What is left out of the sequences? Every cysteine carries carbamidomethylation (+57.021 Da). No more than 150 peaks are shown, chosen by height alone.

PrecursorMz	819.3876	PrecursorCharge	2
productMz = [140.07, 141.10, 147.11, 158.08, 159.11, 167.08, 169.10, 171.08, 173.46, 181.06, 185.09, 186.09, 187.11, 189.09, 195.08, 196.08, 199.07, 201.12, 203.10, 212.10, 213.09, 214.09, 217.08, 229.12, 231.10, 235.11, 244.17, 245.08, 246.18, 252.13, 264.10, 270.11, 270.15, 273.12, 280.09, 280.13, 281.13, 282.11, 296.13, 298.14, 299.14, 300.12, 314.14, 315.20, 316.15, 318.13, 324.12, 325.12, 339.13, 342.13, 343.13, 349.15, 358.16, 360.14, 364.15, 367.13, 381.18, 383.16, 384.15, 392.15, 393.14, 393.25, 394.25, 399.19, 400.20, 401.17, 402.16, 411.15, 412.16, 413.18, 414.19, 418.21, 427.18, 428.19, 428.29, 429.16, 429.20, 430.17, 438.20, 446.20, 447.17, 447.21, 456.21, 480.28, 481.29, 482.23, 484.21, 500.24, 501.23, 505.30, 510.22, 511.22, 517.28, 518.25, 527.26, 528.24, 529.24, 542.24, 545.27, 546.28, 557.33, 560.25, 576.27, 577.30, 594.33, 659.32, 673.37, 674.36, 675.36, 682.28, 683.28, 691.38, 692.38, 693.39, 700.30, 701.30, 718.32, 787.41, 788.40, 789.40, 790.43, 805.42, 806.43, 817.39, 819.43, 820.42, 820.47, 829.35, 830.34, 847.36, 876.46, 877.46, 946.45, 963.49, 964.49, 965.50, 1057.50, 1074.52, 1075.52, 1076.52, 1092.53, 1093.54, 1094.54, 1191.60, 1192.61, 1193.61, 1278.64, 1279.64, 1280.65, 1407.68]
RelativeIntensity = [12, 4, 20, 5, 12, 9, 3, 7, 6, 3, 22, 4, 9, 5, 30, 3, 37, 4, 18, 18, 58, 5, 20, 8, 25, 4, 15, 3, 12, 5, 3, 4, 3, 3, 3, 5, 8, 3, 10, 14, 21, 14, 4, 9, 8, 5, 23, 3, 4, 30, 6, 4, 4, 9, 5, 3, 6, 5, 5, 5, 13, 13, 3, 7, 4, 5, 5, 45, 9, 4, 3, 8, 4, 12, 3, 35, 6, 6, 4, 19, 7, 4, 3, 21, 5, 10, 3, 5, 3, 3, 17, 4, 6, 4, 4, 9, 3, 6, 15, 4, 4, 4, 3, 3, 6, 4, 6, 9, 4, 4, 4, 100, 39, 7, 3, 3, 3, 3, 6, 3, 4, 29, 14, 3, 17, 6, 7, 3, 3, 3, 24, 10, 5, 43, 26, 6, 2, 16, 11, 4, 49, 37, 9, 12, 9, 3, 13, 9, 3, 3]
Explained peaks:
147.11  y1
246.18  y2
393.25  y3
480.28  y4
594.33  y5
691.38  y6
805.42  y7
876.46  y8
963.49  y9
1092.53  y10
1191.60  y11
1278.64  y12
1407.68  y13
231.10  b2
360.14  b3
447.17  b4
577.30  y5-NH3
673.37  y6-H2O
674.36  y6-NH3
787.41  y7-H2O
788.40  y7-NH3
1074.52  y10-H2O
213.09  b2-H2O
342.13  b3-H2O
429.16  b4-H2O
528.24  b5-H2O
203.10  a2
159.11  internal SV-CO
169.10  internal SV-H2O
186.09  internal AN
187.11  internal SV
189.09  internal ES-CO
199.07  internal ES-H2O
201.12  internal VE-CO
212.10  internal NP
217.08  internal ES
229.12  internal VE
235.11  internal SF
273.12  internal SAN
281.13  internal PNS-H2O
298.14  internal ESV-H2O
299.14  internal PNS
300.12  internal TES-H2O
316.15  internal ESV
318.13  internal TES
349.15  internal NSF
402.16  internal ESAN
413.18  internal NPNS
446.20  internal PNSF
545.27  internal PNSFV
214.09  b2-H2O 13C
343.13  b3-H2O 13C
394.25  y3 13C
430.17  b4-H2O 13C
447.21  internal PNSF 13C
481.29  y4 13C
529.24  b5-H2O 13C
546.28  internal PNSFV 13C
675.36  y6-NH3 13C
692.38  y6 13C
693.39  y6 13C2
789.40  y7-NH3 13C
806.43  y7 13C
877.46  y8 13C
964.49  y9 13C
965.50  y9 13C2
1075.52  y10-H2O 13C
1076.52  y10-H2O 13C2
1093.54  y10 13C
1094.54  y10 13C2
1192.61  y11 13C
1193.61  y11 13C2
1279.64  y12 13C
1280.65  y12 13C2
Likeliest peptide: ETESVESANPNSFVK (confidence 0.99)
Modified residues: none
Calculated monoisotopic mass: 1636.7580 Da
Explained intensity: 67%
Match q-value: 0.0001
Protein match: Peptidase, U32 family (yegQ, D5RCV1)
Observed mass: 1636.761 Da

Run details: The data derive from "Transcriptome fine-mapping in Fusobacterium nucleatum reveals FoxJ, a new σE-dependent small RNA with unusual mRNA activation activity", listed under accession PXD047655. The specimen is from Fusobacterium nucleatum subsp. nucleatum ATCC 23726. Conditions of this sample: strain: ATCC 23726; material: cells; genome: NZ_CP028109.1. The protease here was trypsin. Acquisition: HCD on Orbitrap Fusion.